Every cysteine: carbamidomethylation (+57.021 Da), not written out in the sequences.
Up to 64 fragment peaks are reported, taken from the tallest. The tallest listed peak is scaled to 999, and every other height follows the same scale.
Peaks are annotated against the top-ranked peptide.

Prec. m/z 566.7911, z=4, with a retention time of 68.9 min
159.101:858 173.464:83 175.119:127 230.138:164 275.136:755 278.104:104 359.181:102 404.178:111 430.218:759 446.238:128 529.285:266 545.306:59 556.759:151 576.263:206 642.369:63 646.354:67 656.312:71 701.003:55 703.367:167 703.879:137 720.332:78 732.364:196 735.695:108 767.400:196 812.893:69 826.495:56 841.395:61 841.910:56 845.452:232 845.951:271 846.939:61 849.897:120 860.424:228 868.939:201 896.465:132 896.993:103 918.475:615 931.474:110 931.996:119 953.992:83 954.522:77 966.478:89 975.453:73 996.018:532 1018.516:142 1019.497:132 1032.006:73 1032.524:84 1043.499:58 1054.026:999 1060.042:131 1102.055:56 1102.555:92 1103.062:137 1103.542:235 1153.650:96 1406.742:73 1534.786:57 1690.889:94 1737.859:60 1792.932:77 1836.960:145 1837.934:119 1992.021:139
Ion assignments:
y1: 175.12
y4: 446.24
y5: 545.31
z1: 159.10
z2: 230.14
z3: 359.18
z4: 430.22
z5: 529.29
z6: 642.37
z8: 826.50
z11: 1153.65
z13++: 703.37
z14++: 767.40
z15++: 845.45
z18++: 996.02
z19++: 1060.04
c2: 275.14
c3: 404.18
c5: 576.26
c6: 732.36
c7: 860.42
c8: 975.45
c9++: 556.76
c11++: 656.31
c12++: 720.33
c15++: 868.94
c16++: 918.48
c17++: 953.99
c18++: 1018.52
c19++: 1054.03
z13+H: 1406.74
z18+H: 1992.02
z15++ isotope: 845.95
Peptide matches:
1. EQEATRQDHAQQLAIVAEAR (confidence 0.99)
Calculated mass: 2263.1305 Da | Explained intensity: 74% | Bond coverage: 16 of 19 | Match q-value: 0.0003 | Source protein: Nuclear mitotic apparatus protein 1 (Numa1, E9Q7G0) | Protein positions: 567-586 | Taxon: Mus musculus | Measured neutral mass: 2263.135 Da

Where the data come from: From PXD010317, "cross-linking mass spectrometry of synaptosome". The material is from Mus musculus. The sample: run type: fraction series; strain: C57BL/6; material: cerebellum; extract: synaptosome fraction; treatment: DSSO cross-linking; fraction: SCX fraction 18. Protease for the digest: trypsin. Instrument = LTQ Orbitrap Elite; fragmentation = ETD.